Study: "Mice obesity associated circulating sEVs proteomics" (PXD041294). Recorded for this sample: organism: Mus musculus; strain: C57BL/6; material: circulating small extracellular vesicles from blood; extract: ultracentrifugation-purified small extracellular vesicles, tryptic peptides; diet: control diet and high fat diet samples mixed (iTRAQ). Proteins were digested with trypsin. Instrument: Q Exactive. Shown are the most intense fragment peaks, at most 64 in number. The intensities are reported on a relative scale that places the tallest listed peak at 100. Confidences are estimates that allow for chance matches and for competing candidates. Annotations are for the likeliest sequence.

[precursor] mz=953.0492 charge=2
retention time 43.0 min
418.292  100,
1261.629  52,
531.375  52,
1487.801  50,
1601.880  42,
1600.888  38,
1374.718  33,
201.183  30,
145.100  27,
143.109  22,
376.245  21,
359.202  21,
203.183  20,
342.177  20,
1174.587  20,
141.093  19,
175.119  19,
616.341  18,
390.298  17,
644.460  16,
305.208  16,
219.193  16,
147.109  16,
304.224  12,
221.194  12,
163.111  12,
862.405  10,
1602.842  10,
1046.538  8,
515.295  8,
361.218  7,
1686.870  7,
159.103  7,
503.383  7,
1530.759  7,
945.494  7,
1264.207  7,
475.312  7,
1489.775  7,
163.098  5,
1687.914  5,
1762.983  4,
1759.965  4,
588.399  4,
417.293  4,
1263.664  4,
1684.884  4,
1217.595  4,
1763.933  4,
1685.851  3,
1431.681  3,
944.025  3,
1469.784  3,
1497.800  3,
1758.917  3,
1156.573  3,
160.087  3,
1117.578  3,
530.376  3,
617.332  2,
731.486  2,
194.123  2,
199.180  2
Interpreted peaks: b1 at 418.292 | y13 at 1261.629 | b2 at 531.375 | y15 at 1487.801 | y14 at 1374.718 | y3 at 359.202 | y3-NH3 at 342.177 | y12 at 1174.587 | y1 at 175.119 | y6 at 616.341 | a1 at 390.298 | b3 at 644.460 | y10 at 1046.538 | y5 at 515.295 | a2 at 503.383 | y9 at 945.494 | precursor-H2O^2+ at 944.025 | y15-H2O at 1469.784 | y12-H2O at 1156.573 | y11 at 1117.578 | b4 at 731.486
Candidate: (itraq8)-LLISGATSLETGVPSR
Match probability: 99%
Chemical formula: C76[13C]7H145N22[15N]O27
Calculated monoisotopic mass: 1904.0885 Da
Cleavages seen: 11 of 15